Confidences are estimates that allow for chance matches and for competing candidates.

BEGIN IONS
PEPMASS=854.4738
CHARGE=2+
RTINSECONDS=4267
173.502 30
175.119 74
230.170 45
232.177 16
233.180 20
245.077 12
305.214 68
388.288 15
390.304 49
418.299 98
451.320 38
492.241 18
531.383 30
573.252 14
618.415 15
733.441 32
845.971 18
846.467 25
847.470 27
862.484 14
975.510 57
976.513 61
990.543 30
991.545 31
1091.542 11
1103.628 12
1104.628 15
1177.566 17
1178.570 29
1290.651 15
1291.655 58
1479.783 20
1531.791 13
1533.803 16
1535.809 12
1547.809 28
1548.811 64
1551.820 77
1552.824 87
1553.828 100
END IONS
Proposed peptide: [TMTpro]-ILSDEQLLSTER
ID confidence: very high
Modified residues: a TMTpro tag on the N-terminus; Molecular formula: C67[13C]7H127N17[15N]2O26; Theoretical neutral mass: 1706.9375 Da; Precursor error: -2.6 ppm; Share of listed intensity explained: 49%; Bonds covered: 9 of 11; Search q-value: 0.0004; Observed mass: 1706.933 Da; Order not shown by the fragments: S9-E11
Peak identities:
418.299 → b1
175.119 → y1
305.214 → intact tag
976.513 → y8 M+1
975.510 → y8
390.304 → a1
733.441 → b4
991.545 → b6 M+1
531.383 → b2
990.543 → b6
847.470 → y7 M+1
846.467 → y7
492.241 → y4
1177.566 → y10
618.415 → b3
1104.628 → b7 M+1
1290.651 → y11
862.484 → b5
1103.628 → b7

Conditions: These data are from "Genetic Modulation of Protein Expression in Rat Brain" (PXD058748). In terms of species, the sample is from Rattus norvegicus. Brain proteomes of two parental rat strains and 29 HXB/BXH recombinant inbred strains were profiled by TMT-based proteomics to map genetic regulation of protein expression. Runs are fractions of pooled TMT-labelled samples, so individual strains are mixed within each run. Recorded for this sample: material: whole brain. Proteolysis was carried out with trypsin. Precursors were fragmented using HCD; instrument: Orbitrap Fusion.